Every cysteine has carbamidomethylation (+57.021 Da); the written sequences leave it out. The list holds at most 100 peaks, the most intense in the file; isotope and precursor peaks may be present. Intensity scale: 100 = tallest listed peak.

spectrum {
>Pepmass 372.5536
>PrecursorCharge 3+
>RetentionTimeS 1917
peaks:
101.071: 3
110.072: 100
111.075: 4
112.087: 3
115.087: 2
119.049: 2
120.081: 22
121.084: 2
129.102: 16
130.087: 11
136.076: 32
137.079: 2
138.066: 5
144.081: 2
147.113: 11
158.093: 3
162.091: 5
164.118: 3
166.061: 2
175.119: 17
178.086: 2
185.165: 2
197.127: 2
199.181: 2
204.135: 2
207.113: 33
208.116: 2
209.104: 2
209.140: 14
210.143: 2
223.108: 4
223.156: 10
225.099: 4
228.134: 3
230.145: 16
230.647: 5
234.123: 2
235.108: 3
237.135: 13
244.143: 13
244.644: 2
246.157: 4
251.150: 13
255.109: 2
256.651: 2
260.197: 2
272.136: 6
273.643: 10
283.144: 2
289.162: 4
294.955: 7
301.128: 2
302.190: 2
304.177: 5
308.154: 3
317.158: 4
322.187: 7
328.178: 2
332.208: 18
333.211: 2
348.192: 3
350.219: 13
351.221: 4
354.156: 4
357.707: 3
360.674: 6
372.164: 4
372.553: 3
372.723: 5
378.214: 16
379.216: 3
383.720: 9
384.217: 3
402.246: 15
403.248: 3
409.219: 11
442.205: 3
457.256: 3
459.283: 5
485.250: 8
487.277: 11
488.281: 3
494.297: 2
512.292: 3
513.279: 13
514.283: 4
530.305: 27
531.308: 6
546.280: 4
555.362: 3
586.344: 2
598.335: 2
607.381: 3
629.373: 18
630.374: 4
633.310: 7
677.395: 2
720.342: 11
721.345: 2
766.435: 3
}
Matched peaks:
- 175.119: y1 +R
- 289.162: y2 +N
- 402.246: y3 +L
- 530.305: y4 +Q
- 629.373: y5 +V
- 766.435: y6 +H
- 383.720: y6^2
- 237.135: b2 +HV
- 350.219: b3 +L
- 487.277: b4 +H
- 244.143: b4^2
- 586.344: b5 +V
- 357.707: b6^2 +Q
- 158.093: y1-NH3
- 272.136: y2-NH3
- 512.292: y4-H2O
- 513.279: y4-NH3
- 332.208: b3-H2O
- 209.140: a2
- 459.283: a4
- 372.553: prec^3
- 223.156: LH-CO internal
- 228.134: VQ internal
- 251.150: LH internal
- 101.071: imm(Q)
- 110.072: imm(H)
- 112.087: imm(R-NH3)
- 111.075: imm(H) isotope
- 210.143: a2 isotope
- 244.644: b4^2 isotope
- 333.211: b3-H2O isotope
- 351.221: b3 isotope
- 403.248: y3 isotope
- 488.281: b4 isotope
- 514.283: y4-NH3 isotope
- 531.308: y4 isotope
- 630.374: y5 isotope
Plausible peptides:
1. HVLHVQLNR 99%
PTMs: none
Bond coverage: 7 of 8
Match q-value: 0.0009
Protein match: Delta(3,5)-Delta(2,4)-dienoyl-CoA isomerase, mitochondrial (ECH1, Q13011)
Protein positions: 66-74
Measured neutral mass: 1114.639 Da

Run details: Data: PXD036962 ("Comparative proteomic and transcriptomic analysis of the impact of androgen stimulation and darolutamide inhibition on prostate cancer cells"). Organism: Homo sapiens. The sample: strain: VCaP; material: prostate cancer cell line. Proteolysis: trypsin. Instrument: Q Exactive Plus, HCD.